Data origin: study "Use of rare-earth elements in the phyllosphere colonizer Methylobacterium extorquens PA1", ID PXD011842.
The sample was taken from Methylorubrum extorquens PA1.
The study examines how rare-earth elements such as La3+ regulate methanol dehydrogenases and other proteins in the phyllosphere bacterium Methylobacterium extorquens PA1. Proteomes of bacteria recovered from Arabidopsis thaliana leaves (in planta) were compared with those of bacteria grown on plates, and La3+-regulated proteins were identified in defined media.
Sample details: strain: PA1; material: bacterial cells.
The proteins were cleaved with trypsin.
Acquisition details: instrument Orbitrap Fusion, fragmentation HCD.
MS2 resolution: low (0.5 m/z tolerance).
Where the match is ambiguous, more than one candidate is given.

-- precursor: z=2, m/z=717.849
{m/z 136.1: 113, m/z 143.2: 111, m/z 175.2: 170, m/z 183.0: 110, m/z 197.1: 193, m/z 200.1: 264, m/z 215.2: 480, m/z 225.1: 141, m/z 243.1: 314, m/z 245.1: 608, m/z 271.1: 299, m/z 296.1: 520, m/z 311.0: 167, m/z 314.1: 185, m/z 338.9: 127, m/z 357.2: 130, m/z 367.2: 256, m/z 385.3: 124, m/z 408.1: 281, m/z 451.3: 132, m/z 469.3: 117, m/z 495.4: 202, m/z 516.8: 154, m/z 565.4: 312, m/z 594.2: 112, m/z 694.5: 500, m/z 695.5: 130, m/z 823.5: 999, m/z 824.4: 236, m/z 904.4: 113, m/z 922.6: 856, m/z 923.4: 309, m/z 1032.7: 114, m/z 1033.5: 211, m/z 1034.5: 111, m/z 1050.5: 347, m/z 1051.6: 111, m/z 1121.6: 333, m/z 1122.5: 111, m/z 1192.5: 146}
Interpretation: ELAAQVEENFER (0.99)
Mods: none
Calculated monoisotopic mass: 1433.6787 Da
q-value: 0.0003
Order taken from the database: E1-L2, F10-E11
Annotation: y_1 = 175.2; a_2 = 215.2; b_2-H2O = 225.1; b_2 = 243.1; b_3-H2O = 296.1; b_3 = 314.1; a_4 = 357.2; b_4-H2O = 367.2; b_4 = 385.3; y_3 = 451.3; b_5-H2O = 495.4; y_8-H2O++ = 516.8; y_4 = 565.4; y_5 = 694.5; y_5 iso1 = 695.5; y_6 = 823.5; y_6 iso1 = 824.4; y_7-H2O = 904.4; y_7 = 922.6; y_7 iso1 = 923.4; y_8-NH3 = 1033.5; y_8-NH3 iso1 = 1034.5; y_8 = 1050.5; y_8 iso1 = 1051.6; y_9 = 1121.6; y_9 iso1 = 1122.5; y_10 = 1192.5